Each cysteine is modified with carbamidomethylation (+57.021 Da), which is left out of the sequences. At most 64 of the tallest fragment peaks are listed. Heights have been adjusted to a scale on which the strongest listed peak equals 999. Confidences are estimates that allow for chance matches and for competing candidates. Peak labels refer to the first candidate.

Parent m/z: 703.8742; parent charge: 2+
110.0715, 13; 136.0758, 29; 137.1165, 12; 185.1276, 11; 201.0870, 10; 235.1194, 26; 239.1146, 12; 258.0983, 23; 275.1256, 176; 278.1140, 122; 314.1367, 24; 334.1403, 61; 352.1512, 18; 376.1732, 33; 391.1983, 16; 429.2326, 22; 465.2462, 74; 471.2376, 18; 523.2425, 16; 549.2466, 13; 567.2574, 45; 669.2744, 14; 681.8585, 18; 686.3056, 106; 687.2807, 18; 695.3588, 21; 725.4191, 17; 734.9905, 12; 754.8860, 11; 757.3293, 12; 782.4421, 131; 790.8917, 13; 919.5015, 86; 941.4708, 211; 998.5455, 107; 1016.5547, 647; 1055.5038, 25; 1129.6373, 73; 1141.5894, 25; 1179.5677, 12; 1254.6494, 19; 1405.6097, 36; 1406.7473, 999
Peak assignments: 1406.7473 prec | 1016.5547 y10 | 782.4421 y8 | 278.1140 b2 | 998.5455 y10-H2O | 919.5015 y9 | 1129.6373 y11 | 136.0758 Imm-Y | 695.3588 prec-NH3++ | 725.4191 y7 | 391.1983 b3 | 110.0715 Imm-H | 185.1276 y1
Best hit: YNIPHGPVVGSTR[Label:13C(6)15N(4)]
Match confidence: 0.99
Modified residues: a heavy SILAC label on R13 | Formula: C56[13C]6H97N15[15N]4O18 | Theoretical neutral mass: 1405.7342 Da | Error: -0.2 ppm | Cleavages seen: 6 of 12 | Organism: Homo sapiens | Measured neutral mass: 1405.734 Da | Residues whose order the peaks leave open: Y1-N2, P7-T12

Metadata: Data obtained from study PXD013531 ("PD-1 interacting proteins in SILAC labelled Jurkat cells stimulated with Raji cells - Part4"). Sample species: Homo sapiens. Conditions of this sample: strain: Jurkat T cells with heavy-labelled Raji B cells; material: PD-1-OST affinity-purified complexes from cell lysate; extract: Strep-Tactin affinity purification. The proteins underwent trypsin digestion. Instrument for these spectra: Orbitrap Fusion Lumos. Fragment peaks have been charge-reduced to 1+ wherever their charge could be determined.